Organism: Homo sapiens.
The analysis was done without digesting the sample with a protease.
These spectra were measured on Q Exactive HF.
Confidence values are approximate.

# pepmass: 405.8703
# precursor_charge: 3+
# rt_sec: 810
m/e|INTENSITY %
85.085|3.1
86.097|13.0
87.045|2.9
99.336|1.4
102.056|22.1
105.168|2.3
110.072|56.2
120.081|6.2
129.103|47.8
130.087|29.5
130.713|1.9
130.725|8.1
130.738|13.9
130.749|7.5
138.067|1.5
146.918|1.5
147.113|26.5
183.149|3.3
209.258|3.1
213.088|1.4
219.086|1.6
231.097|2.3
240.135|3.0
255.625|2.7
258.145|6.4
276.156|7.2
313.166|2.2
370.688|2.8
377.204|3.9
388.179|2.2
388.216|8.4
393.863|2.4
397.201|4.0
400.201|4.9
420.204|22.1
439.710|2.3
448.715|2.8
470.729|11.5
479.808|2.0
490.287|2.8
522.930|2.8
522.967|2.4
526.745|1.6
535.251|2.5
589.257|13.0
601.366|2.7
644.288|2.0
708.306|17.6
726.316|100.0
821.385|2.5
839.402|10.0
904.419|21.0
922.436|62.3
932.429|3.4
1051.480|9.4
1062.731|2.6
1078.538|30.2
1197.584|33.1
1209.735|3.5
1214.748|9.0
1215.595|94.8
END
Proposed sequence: HTRDTDLTEK
Conf.: 0.99
PTMs: none; Calculated mass: 1214.5891 Da; Precursor error: -0.0 ppm; From protein: GPI-specific phospholipase A2-like PGAP3 (PGAP3, Q96FM1); Position in protein: 157-166; Measured neutral mass: 1214.589 Da
Peak identities: 726.32 -> b6 | 1215.60 -> precursor | 922.44 -> b8-H2O | 110.07 -> imm(H) | 129.10 -> y1-H2O | 1078.54 -> y9 | 130.09 -> y1-NH3 | 147.11 -> y1 | 420.20 -> b7++ | 102.06 -> imm(E) | 708.31 -> b6-H2O | 86.10 -> imm(L/I) | 470.73 -> b8++ | 839.40 -> b7 | 1051.48 -> b9-H2O | 276.16 -> y2 | 258.15 -> y2-H2O | 377.20 -> y3 | 490.29 -> y4 | 255.63 -> b4++ | 821.39 -> y7 | 535.25 -> b9++ | 231.10 -> internal TE | 213.09 -> internal TE-H2O